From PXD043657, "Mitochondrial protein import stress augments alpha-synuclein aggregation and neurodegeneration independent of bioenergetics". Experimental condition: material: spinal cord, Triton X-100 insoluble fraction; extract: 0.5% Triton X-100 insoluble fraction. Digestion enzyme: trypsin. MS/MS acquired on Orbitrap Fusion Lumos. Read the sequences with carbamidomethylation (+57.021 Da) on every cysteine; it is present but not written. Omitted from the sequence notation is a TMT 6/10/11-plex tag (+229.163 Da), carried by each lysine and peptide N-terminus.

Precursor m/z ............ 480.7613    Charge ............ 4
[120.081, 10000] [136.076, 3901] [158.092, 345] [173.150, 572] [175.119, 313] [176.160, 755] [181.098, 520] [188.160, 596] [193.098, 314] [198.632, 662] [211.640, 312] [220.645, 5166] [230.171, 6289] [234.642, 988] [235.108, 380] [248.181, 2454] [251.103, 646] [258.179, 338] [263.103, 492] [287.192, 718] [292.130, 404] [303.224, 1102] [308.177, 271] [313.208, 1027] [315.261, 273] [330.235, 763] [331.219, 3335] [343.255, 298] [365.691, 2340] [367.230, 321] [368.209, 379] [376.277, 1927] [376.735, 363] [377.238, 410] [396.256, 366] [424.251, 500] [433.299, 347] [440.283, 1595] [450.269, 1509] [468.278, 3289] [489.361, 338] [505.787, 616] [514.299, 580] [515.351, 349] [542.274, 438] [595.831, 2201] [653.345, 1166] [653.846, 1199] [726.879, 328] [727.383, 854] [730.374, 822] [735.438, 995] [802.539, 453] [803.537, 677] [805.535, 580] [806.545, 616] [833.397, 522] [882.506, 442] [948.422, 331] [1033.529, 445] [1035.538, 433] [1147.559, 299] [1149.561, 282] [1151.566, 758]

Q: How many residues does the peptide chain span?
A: The peptide has 11 residues.

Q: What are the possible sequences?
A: THFDYQFGYRK
Estimated confidence: very high, 99%

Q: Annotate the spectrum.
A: 120.081 = imm(F); 230.171 = tag ion; 136.076 = imm(Y); 331.219 = b1; 468.278 = b2; 365.691 = b4^2+; 595.831 = y7^2+; 376.277 = y1; 440.283 = a2; 450.269 = y5^2+; 653.846 = y8^2+ isotope; 653.345 = y8^2+; 303.224 = a1; 735.438 = y4-17; 234.642 = b2^2+; 730.374 = b4; 505.787 = y6-17^2+; 514.299 = y6^2+; 263.103 = int(FD); 882.506 = y5-17; 292.130 = int(YQ); 235.108 = int(FD-28); 376.735 = y4^2+; 515.351 = y2-17; 258.179 = y2-17^2+; 726.879 = y9^2+; 308.177 = b3^2+

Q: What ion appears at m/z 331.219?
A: The ion b1 gives the peak at m/z 331.219; it corresponds to the first residue (T), charge 1+.

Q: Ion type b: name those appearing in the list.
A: b1, b2, b3 and b4.

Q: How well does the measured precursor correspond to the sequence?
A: Compared with the calculated m/z (480.7597), the error amounts to +3.4 ppm.

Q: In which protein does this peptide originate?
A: La-related protein 1 (Larp1, Q6ZQ58), residues 332 to 342.